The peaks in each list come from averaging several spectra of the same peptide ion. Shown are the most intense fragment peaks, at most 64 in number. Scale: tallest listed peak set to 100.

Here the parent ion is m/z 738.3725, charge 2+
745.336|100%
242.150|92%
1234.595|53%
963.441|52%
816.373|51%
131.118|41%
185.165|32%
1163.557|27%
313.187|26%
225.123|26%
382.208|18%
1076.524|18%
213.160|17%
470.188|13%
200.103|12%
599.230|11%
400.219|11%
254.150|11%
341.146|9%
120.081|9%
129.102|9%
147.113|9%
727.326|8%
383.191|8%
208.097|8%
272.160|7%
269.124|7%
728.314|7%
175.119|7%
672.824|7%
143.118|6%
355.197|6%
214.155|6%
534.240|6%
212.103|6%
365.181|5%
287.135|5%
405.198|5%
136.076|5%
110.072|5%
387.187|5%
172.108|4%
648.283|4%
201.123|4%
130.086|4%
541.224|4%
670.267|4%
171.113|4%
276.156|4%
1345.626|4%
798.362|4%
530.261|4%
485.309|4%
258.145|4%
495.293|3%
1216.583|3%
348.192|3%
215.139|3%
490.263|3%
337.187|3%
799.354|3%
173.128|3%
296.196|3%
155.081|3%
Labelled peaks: immonium F (120.08), y1-H2O (129.10), y1-NH3 (130.09), y1 (147.11), QA-CO internal (172.11), SL-CO internal (173.13), QA internal (200.10), SL internal (201.12), PN internal (212.10), a2 (214.16), b2-NH3 (225.12), b2 (242.15), ASL-H2O internal (254.15), y2-H2O (258.15), QAS-H2O internal (269.12), ASL internal (272.16), y2 (276.16), QAS internal (287.14), b3 (313.19), PNE internal (341.15), SLF internal (348.19), b4-H2O (382.21), b4-NH3 (383.19), y3-H2O (387.19), b4 (400.22), y3 (405.20), PNEE internal (470.19), b5-H2O (495.29), y4 (534.24), PNEEE internal (599.23), y5 (648.28), y12-H2O(2+) (672.82), y6-H2O (727.33), y6-NH3 (728.31), y6 (745.34), y7-H2O (798.36), y7-H2O M+1 (799.35), y7 (816.37), y8 (963.44), y9 (1076.52), y10 (1163.56), y11-H2O (1216.58), y11 (1234.60), y12-NH3 (1345.63)
Candidate sequences:
1) IQASLFAPNEEEK (high, 99%)
PTMs: none
Monoisotopic mass: 1474.7304 Da
Intensity explained: 80%
Protein: Anthranilate synthase component 1 (trpE, P00895)
Position in protein: 193-205
Taxon: Escherichia coli
Order not fixed by the main ion series: I1-Q2

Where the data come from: The sample was obtained from Escherichia coli. The experiment used HCD for fragmentation.